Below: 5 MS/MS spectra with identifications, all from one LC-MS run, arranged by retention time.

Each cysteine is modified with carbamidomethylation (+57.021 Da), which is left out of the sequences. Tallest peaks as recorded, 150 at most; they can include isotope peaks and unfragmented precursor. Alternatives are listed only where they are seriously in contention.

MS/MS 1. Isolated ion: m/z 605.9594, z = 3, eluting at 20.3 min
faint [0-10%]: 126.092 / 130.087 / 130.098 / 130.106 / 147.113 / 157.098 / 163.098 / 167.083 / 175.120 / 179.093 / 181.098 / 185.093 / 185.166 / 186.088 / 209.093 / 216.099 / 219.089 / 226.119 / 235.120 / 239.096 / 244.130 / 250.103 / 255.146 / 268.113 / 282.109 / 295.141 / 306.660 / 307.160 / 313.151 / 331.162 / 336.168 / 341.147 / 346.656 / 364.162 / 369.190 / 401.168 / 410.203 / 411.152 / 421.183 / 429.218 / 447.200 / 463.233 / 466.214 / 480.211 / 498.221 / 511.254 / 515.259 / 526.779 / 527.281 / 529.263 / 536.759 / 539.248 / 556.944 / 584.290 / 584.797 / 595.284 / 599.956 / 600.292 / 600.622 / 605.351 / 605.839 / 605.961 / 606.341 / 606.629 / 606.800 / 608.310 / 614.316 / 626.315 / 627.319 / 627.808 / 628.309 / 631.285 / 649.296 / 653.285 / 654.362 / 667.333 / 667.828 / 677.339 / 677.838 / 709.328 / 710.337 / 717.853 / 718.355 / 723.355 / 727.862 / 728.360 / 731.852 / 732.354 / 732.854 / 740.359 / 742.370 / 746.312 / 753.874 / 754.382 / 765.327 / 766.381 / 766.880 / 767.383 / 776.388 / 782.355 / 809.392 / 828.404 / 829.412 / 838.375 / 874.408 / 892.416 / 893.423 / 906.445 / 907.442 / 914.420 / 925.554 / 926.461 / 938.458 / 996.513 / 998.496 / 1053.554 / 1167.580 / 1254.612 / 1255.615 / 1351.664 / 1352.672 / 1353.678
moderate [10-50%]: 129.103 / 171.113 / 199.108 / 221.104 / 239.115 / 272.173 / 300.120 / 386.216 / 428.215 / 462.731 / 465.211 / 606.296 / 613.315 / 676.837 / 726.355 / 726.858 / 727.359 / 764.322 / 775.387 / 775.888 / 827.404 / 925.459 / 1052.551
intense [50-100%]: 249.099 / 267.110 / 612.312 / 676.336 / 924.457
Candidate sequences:
1) (+42.01)-SHPTPSDKPTNPENPR 0.99
Fragment annotation: 157.10 = int(PS-CO), 167.08 = int(PS-H2O), 171.11 = int(PT-CO), 175.12 = y1, 181.10 = int(PT-H2O), 185.09 = int(PS), 199.11 = int(PT), 216.10 = int(TN), 235.12 = int(HP), 239.12 = a2, 244.13 = int(DK), 249.10 = b2-H2O, 250.10 = b2-H2O 13C, 255.15 = y2-NH3, 267.11 = b2, 268.11 = b2 13C, 272.17 = y2, 282.11 = int(PSD-H2O), 295.14 = int(PTN-H2O), 300.12 = int(PSD), 306.66 = y5++, 307.16 = y5++ 13C, 313.15 = int(PTN), 331.16 = int(SDK), 336.17 = a3, 341.15 = int(NPE), 364.16 = b3, 369.19 = y3-NH3, 386.22 = y3, 401.17 = int(TPSD), 410.20 = int(PTNP), 428.22 = int(PSDK), 429.22 = int(PSDK) 13C, 447.20 = b4-H2O, 462.73 = y8++, 463.23 = y8++ 13C, 465.21 = b4, 466.21 = b4 13C, 498.22 = int(PTPSD), 515.26 = y4, 526.78 = y9++, 527.28 = y9++ 13C, 536.76 = b10-H2O++, 539.25 = int(PTNPE), 584.29 = y10++, 595.28 = y5-NH3, 599.96 = precursor-H2O+++, 600.29 = precursor-H2O+++ 13C, 600.62 = precursor-H2O+++ 13C2, 605.96 = precursor+++, 606.30 = precursor+++ 13C, 606.63 = precursor+++ 13C2, 612.31 = y5, 613.32 = y5 13C, 614.32 = y5 13C2, 626.32 = int(PTPSDK), 627.32 = int(PTPSDK) 13C, 627.81 = y11++, 628.31 = y11++ 13C, 631.29 = b6-H2O, 649.30 = b6, 667.33 = y12-H2O++, 676.34 = y12++, 676.84 = y12++ 13C, 677.34 = y12++ 13C2, 677.84 = y12++ 13C3, 709.33 = y6-NH3, 710.34 = y6-NH3 13C, 717.85 = y13-H2O++, 718.36 = y13-H2O++ 13C, 726.36 = y6, 727.36 = y6 13C, 728.36 = y6 13C2, 746.31 = b7-H2O, 764.32 = b7, 765.33 = b7 13C, 766.38 = y14-H2O++, 766.88 = y14-NH3++, 767.38 = y14-NH3++ 13C, 775.39 = y14++, 775.89 = y14++ 13C, 776.39 = y14++ 13C2, 809.39 = y7-H2O, 827.40 = y7, 828.40 = y7 13C, 829.41 = y7 13C2, 874.41 = b8-H2O, 892.42 = b8, 893.42 = b8 13C, 906.45 = y8-H2O, 907.44 = y8-H2O 13C, 924.46 = y8, 925.46 = y8 13C, 926.46 = y8 13C2, 1052.55 = y9, 1053.55 = y9 13C, 1167.58 = y10, 1254.61 = y11, 1255.62 = y11 13C, 1351.66 = y12, 1352.67 = y12 13C, 1353.68 = y12 13C2

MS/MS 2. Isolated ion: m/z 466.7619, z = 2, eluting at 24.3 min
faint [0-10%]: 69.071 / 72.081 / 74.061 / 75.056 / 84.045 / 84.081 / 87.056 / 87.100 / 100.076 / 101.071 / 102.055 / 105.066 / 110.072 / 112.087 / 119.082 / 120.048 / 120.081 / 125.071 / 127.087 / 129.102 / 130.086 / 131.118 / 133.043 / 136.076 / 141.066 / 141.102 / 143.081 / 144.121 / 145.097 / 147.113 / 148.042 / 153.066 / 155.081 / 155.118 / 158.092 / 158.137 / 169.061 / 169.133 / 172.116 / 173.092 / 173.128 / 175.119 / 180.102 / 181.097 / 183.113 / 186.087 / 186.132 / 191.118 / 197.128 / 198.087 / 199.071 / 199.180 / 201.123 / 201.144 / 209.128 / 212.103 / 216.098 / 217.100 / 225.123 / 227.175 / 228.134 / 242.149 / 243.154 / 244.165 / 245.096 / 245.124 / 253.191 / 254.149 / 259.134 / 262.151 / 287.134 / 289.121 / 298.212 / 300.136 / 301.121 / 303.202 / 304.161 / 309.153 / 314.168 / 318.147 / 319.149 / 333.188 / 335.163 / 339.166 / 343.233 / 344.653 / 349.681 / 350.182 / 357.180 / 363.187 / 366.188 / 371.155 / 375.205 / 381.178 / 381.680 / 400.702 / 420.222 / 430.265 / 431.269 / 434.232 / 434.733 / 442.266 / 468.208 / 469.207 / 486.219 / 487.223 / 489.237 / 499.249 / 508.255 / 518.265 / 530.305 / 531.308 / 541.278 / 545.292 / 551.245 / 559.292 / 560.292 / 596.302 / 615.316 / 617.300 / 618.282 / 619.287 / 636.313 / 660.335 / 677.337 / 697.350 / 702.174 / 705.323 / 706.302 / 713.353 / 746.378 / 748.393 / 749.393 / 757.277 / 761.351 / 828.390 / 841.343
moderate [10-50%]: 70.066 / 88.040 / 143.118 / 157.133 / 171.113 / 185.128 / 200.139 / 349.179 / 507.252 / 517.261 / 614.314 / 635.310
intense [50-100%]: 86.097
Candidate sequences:
1) ALLQSSASR 0.95
Fragment annotation: 84.05 = Imm-Q-NH3, 86.10 = Imm-L/I, 87.10 = Imm-L/I 13C, 101.07 = Imm-Q, 112.09 = Imm-R-NH3, 157.13 = a2, 158.09 = y1-NH3, 158.14 = a2 13C, 175.12 = y1, 185.13 = b2, 186.13 = b2 13C, 245.12 = y2-NH3, 262.15 = y2, 298.21 = b3, 309.15 = y6-H2O++, 333.19 = y3, 366.19 = y7-NH3++, 420.22 = y4, 442.27 = int(LLQS), 489.24 = y5-H2O, 507.25 = y5, 508.26 = y5 13C, 617.30 = y6-H2O, 618.28 = y6-NH3, 619.29 = y6-NH3 13C, 635.31 = y6, 636.31 = y6 13C, 748.39 = y7, 749.39 = y7 13C
Probably mixed in: GIM(+15.99)PPGSEK [z=2] - 147.11 = y1, 171.11 = b2, 318.15 = b3, 363.19 = y3, 517.26 = y5, 614.31 = y6, 761.35 = y7

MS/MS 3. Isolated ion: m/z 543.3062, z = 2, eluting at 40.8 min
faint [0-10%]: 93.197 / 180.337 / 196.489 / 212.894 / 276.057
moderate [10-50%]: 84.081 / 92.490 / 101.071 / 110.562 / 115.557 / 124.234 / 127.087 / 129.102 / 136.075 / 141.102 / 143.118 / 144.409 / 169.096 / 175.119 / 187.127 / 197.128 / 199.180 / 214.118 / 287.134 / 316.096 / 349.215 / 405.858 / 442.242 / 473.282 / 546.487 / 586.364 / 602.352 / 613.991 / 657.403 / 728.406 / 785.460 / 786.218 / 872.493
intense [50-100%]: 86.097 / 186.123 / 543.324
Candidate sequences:
1) NVSQAIQAVR 0.99
Fragment annotation: 86.10 = Imm-L/I, 101.07 = Imm-Q, 175.12 = y1, 186.12 = a2, 187.13 = a2 13C, 214.12 = b2, 287.13 = int(SQA), 473.28 = y4, 586.36 = y5, 657.40 = y6, 785.46 = y7, 872.49 = y8

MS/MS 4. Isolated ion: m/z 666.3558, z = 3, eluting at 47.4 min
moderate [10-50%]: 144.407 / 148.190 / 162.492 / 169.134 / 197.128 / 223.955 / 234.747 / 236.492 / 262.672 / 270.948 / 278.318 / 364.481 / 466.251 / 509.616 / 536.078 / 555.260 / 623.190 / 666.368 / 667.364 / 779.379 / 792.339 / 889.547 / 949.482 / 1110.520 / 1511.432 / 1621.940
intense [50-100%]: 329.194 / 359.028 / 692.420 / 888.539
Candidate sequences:
1) ATAHAQAQLGCPVIIHPGR 0.90
Fragment annotation: 329.19 = y3, 466.25 = y4, 555.26 = b11++, 692.42 = y6, 779.38 = b8, 888.54 = y8, 889.55 = y8 13C, 949.48 = b10

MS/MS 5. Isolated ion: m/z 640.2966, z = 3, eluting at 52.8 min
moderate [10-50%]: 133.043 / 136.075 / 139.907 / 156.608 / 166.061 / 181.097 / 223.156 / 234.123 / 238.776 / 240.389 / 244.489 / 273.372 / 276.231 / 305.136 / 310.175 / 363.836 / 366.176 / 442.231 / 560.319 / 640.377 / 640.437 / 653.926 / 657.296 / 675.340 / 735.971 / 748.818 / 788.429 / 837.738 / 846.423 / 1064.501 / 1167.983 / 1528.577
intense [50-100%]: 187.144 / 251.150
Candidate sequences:
1) LHYQDCGEQLDHIYK 0.99
Fragment annotation: 133.04 = Imm-C(cam), 136.08 = Imm-Y, 223.16 = a2, 251.15 = b2, 310.18 = y2, 366.18 = int(LDH), 560.32 = y4, 657.30 = b5, 675.34 = y5, 748.82 = b12++, 788.43 = y6

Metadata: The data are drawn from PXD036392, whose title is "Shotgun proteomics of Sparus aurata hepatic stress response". Species: Sparus aurata. Liver proteins extracted in urea/thiourea/CHAPS, cleaned up, SP3 digestion with Trypsin/LysC; 500 ng peptides on nanoLC (50 cm C18 EASY-Spray) coupled to Q Exactive, positive-mode DDA top-10 HCD, label-free. Sample conditions: material: liver; trial: net handling; time: 45 days. Digestion was done with trypsin. Acquisition instrument: Q Exactive.